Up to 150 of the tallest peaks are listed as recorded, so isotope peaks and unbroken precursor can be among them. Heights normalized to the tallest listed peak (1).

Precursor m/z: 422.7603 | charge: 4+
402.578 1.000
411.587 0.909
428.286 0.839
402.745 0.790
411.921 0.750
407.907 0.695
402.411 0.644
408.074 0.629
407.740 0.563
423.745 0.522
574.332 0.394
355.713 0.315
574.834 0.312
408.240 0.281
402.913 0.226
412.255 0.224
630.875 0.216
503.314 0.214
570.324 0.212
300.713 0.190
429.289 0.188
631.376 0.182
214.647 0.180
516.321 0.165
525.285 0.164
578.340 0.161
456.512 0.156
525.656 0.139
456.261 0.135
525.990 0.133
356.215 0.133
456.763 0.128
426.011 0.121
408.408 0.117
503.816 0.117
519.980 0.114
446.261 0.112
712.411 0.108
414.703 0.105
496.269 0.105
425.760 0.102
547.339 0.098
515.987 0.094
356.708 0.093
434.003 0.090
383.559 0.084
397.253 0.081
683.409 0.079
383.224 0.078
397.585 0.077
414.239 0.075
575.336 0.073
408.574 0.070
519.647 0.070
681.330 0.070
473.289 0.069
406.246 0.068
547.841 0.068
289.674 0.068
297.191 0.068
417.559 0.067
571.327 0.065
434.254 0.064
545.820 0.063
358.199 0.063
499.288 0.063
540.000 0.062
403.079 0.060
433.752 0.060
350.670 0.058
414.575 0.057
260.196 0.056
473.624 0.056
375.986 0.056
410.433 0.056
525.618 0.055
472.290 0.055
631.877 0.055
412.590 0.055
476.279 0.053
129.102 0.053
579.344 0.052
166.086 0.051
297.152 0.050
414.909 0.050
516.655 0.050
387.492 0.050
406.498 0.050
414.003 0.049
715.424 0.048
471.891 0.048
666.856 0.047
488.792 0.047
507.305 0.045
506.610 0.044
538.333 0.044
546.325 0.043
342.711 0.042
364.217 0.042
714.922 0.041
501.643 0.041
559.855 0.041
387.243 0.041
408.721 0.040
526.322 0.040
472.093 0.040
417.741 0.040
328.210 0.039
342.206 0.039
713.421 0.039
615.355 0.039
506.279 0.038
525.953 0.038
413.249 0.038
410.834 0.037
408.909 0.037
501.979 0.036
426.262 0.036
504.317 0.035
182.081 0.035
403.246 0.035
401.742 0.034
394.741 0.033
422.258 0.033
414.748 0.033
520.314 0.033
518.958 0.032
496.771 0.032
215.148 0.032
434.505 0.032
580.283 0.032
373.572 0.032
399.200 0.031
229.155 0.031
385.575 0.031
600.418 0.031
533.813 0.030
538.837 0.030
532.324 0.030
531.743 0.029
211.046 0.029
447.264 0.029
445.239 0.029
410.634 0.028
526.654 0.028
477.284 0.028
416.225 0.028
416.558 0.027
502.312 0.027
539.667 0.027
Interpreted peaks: 214.647 y4^2+; 215.148 y4^2+ isotope; 260.196 y2; 297.191 internal PAK; 342.206 b7^2+; 364.217 b11^3+; 373.572 y11^3+; 383.224 b12^3+; 383.559 b12^3+ isotope; 387.243 y15^4+; 387.492 y15^4+ isotope; 397.253 y12^3+; 397.585 y12^3+ isotope; 428.286 y4; 429.289 y4 isotope; 473.289 y14^3+; 473.624 y14^3+ isotope; 499.288 b5; 503.314 y10^2+; 503.816 y10^2+ isotope; 504.317 y10^2+ 2nd isotope; 515.987 y15^3+; 516.321 y15^3+ isotope; 516.655 y15^3+ 2nd isotope; 519.647 b16^3+; 519.980 b16^3+ isotope; 520.314 b16^3+ 2nd isotope; 539.667 y16^3+; 545.820 b11^2+; 546.325 b11^2+ isotope; 559.855 y11^2+; 570.324 b6; 571.327 b6 isotope; 574.332 b12^2+; 574.834 b12^2+ isotope; 575.336 b12^2+ 2nd isotope; 630.875 b13^2+; 631.376 b13^2+ isotope; 631.877 b13^2+ 2nd isotope; 683.409 b7; 714.922 b15^2+; 715.424 b15^2+ isotope
Best candidate: AAKVEAIAKAHGIPAKL
How sure: confident, 99%
Mods: none
Precursor mass error: -1.4 ppm
Bonds covered: 11 of 16
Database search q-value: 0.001
Protein match: Uncharacterized protein (CHLRE_13g581600v5, A8HTX7)
Protein positions: 197-213
Taxon: Chlamydomonas reinhardtii
Order not shown by the fragments: V4-E5, A8-H11, P14-A15

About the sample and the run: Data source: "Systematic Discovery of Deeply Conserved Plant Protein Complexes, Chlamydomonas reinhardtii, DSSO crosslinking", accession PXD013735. Sample origin: Chlamydomonas reinhardtii. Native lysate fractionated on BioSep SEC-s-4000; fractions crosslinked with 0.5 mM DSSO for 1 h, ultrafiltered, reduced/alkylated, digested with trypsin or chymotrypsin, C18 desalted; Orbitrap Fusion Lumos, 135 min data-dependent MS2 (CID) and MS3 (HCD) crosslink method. Digestion of the proteins employed chymotrypsin. Note that the data were acquired on Orbitrap Fusion Lumos with CID fragmentation.